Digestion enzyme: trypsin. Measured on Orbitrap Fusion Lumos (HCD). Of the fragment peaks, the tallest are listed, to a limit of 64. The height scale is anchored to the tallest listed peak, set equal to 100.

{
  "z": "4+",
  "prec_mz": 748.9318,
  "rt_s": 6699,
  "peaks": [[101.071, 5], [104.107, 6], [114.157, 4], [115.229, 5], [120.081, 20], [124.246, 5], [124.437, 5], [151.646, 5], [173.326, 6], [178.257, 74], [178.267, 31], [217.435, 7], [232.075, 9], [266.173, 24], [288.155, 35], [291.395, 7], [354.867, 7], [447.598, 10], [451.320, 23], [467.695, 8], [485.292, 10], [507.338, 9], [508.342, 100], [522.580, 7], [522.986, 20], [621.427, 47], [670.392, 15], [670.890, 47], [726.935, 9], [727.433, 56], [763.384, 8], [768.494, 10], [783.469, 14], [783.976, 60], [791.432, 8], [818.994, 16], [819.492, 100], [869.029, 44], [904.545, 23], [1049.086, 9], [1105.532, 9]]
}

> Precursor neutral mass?
The calculation (m/z − 1.00728) × 4 returns 2991.698 Da.

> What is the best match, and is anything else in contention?
(tmtpro)-IMTEK(tmtpro)ELLAVAC(cam)EQFLGK(tmtpro) (almost certain, 99%)

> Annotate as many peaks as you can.
451.320 (y1), 508.342 (y2), 621.427 (y3), 768.494 (y4), 670.890 (b6 2+), 727.433 (b7 2+), 783.976 (b8 2+), 819.492 (b9 2+), 869.029 (b10 2+), 904.545 (b11 2+), 1049.086 (b13 2+), 232.075 (AC(cam) internal), 101.071 (imm. Q), 120.081 (imm. F)

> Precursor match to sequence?
That is an error of +0.7 ppm, since the calculated m/z is 748.9312.

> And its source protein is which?
Flotillin-2 (Flot2, Q60634), residues 77 to 94.

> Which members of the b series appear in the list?
b6, b7, b8, b9, b10, b11 and b13.

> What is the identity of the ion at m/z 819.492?
The m/z 819.492 peak is b9 2+, meaning the first 9 residues (IMTEKELLA), charge 2+.